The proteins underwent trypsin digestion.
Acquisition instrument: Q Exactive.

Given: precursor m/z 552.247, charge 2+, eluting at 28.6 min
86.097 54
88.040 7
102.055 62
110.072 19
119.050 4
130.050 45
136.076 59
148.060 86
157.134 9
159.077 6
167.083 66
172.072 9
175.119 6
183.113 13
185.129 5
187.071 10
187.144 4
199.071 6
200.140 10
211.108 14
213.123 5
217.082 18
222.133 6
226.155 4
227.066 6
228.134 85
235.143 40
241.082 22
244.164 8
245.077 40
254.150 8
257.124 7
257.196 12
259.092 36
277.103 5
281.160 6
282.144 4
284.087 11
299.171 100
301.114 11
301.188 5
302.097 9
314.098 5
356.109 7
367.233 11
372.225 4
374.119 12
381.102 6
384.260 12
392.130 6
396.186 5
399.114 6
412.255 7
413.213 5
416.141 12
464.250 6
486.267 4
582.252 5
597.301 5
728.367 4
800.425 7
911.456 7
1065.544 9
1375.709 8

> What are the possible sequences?
LNAINGEDEE
Match probability: 0.99
Alternative assignments: -

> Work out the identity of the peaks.
mz,ion
299.171,b3+
148.060,y1+
228.134,b2+
102.055,Imm-E
86.097,Imm-L/I
130.050,y1-H2O+
245.077,internal ED
259.092,y2-H2O+
217.082,internal ED-CO
211.108,b2-NH3+
384.260,a4+
416.141,internal NGED
374.119,y3-H2O+
301.114,internal NGE
284.087,internal GED-H2O
200.140,a2+
187.071,internal GE
302.097,internal GED
157.134,internal AI-CO
172.072,internal NG
412.255,b4+
88.040,Imm-D
227.066,internal ED-H2O
392.130,y3+
281.160,b3-H2O+
159.077,internal GE-CO
413.213,internal NAIN
277.103,y2+
185.129,internal AI
282.144,b3-NH3+
Likely co-fragmented peptide: YVQSLHQSVQNAGPK/3 at m/z 552.62, with y2+ 244.164, y3+ 301.188, y4+ 372.225, y5+ 486.267, y8+ 800.425, y10+ 1065.544